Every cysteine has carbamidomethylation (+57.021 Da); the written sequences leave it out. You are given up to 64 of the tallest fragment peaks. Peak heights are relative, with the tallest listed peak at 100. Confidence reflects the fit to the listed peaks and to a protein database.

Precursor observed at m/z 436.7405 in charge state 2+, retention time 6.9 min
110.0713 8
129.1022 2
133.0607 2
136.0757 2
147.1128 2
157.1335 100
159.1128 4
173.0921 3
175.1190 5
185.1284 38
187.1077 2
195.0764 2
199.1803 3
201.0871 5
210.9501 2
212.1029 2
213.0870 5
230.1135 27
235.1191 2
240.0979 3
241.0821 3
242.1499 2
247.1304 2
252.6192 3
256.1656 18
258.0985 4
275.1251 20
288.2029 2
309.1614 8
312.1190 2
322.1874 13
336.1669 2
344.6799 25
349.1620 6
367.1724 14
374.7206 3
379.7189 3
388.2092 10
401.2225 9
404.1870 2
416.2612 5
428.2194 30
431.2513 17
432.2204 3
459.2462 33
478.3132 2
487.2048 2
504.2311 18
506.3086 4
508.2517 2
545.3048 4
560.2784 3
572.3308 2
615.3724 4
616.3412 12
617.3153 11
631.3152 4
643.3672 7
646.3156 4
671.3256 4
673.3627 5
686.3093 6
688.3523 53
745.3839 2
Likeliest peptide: ALAQQWR (0.65)
Neutral mass: 871.466 Da
What each peak is:
a2: 157.13
y1: 175.12
b2: 185.13
b3: 256.17
y4²⁺: 309.16
y5-NH3²⁺: 336.17
y5²⁺: 344.68
y6²⁺: 401.22
y4: 617.32
y5-NH3: 671.33
y5: 688.35

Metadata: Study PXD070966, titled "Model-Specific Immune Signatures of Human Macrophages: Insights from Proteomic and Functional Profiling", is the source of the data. The sample derives from Homo sapiens. Conditions of this sample: material: PBMC-derived macrophages; treatment: IFN-gamma; dose: 10 ng/mL; time: 48 h; medium: RPMI-1640 with 5% human serum and M-CSF. Digestion of the proteins employed trypsin. Note that the data were acquired on Orbitrap Exploris 480 with HCD fragmentation.